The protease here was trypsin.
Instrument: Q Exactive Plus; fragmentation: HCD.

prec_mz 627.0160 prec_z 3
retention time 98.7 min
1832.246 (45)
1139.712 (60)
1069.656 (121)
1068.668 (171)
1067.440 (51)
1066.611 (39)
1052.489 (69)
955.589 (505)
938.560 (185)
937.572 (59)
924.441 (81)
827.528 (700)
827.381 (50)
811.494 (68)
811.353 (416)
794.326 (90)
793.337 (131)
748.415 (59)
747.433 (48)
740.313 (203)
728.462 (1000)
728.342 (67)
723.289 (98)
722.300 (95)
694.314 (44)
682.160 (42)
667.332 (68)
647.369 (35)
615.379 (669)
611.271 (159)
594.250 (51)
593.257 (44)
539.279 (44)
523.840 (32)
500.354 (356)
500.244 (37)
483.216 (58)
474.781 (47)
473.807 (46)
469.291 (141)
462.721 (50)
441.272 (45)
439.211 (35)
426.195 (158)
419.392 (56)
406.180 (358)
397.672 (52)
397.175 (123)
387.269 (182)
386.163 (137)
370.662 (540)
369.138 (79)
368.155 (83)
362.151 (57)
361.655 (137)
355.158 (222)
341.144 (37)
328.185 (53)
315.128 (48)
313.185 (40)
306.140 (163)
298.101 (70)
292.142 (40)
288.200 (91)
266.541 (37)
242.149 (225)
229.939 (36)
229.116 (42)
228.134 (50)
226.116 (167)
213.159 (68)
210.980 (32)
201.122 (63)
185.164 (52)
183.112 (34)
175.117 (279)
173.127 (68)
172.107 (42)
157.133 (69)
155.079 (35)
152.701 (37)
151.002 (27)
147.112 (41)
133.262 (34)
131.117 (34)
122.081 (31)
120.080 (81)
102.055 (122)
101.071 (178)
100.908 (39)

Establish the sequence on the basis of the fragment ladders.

Precursor m/z 627.0160, charge 3+, neutral mass 1878.026 Da.

Start at 19.018 (water plus a proton) and follow the y series from the C-terminus:
y1 175.117: +156.099 = R
y2 288.200: +113.083 = L/I
y3 387.269: +99.069 = V
y4 500.354: +113.085 = L/I
y5 615.379: +115.025 = D
y6 728.462: +113.083 = L/I
y7 827.528: +99.066 = V
y8 955.589: +128.061 = Q
y9 1068.668: +113.079 = L/I
y10 1139.712: +71.044 = A
Spacing between the final y ion and MH+: 739.32 = unidentified residues

b ladder as read from the N-terminus, with a proton (1.007) as the base:
b(n) 315.128: +314.121 = perhaps Q + W (order unknown)
b(n) 386.163: +71.035 = A
b(n) 483.216: +97.053 = P
b(n) 611.271: +128.055 = Q
b(n) 740.313: +129.042 = E
b(n) 811.353: +71.040 = A
b(n) 924.441: +113.088 = L/I
b(n) 1052.489: +128.048 = Q

Sequence with mass gaps: <314.121>APQEALQVLDLVLR. L = Leu or Ile.

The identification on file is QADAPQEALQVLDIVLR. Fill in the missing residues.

314.121 = QAD (calculated 314.123)
The whole peptide comes to 1878.021 Da, against 1878.026 measured.

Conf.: almost certain
Fragment matches: 101.071 -> a_1, 102.055 -> immonium E, 172.107 -> a_2, 175.117 -> y_1, 185.164 -> internal VL-CO, 201.122 -> internal LD-CO, 213.159 -> internal VL, 226.116 -> internal PQ, 228.134 -> internal QV, 229.116 -> internal LD, 242.149 -> internal LQ, 288.200 -> y_2, 298.101 -> b_3-NH3, 313.185 -> internal ALQ, 315.128 -> b_3, 328.185 -> internal VLD, 355.158 -> internal PQE, 368.155 -> b_4-H2O, 369.138 -> b_4-NH3, 386.163 -> b_4, 387.269 -> y_3, 426.195 -> internal APQE, 469.291 -> y_8-H2O++, 483.216 -> b_5, 500.354 -> y_4, 539.279 -> internal PQEAL, 593.257 -> b_6-H2O, 594.250 -> b_6-NH3, 611.271 -> b_6, 615.379 -> y_5, 667.332 -> internal PQEALQ, 722.300 -> b_7-H2O, 723.289 -> b_7-NH3, 728.462 -> y_6, 740.313 -> b_7, 747.433 -> y_13++, 793.337 -> b_8-H2O, 794.326 -> b_8-NH3, 811.353 -> b_8, 827.528 -> y_7, 924.441 -> b_9, 937.572 -> y_8-H2O, 938.560 -> y_8-NH3, 955.589 -> y_8, 1052.489 -> b_10, 1068.668 -> y_9, 1139.712 -> y_10